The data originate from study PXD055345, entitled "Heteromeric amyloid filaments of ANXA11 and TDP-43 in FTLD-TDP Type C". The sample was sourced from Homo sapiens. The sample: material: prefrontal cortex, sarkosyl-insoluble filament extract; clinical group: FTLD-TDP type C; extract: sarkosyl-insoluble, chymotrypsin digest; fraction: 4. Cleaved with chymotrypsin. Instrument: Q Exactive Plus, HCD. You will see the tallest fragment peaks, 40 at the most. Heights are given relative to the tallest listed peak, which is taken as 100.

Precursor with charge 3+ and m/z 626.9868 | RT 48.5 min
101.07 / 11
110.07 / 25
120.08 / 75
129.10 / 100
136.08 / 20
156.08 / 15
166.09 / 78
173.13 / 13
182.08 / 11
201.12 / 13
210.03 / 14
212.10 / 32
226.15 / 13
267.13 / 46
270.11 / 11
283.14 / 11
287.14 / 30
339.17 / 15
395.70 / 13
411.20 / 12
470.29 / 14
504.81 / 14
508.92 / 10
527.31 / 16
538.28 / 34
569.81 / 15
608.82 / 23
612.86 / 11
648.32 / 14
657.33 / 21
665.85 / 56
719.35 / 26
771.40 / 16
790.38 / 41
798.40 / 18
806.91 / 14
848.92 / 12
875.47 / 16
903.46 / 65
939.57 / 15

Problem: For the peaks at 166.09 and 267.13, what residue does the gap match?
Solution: Difference 101.04, in line with threonine (T) (residue mass 101.05).

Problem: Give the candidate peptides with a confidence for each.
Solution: FRDTQAAIKGQNPNATF [99%]

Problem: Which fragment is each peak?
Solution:
166.09,y(1)
267.13,y(2)
648.32,b(5)
719.35,b(6)
790.38,b(7)
395.70,b(7)++
903.46,b(8)
608.82,b(11)++
665.85,b(12)++
771.40,b(14)++
806.91,b(15)++
657.33,b(12)-NH3++
798.40,b(15)-NH3++
848.92,b(16)-NH3++
875.47,a(8)
212.10,NP internal
283.14,PNA internal
287.14,NAT internal
101.07,Q immonium
120.08,F immonium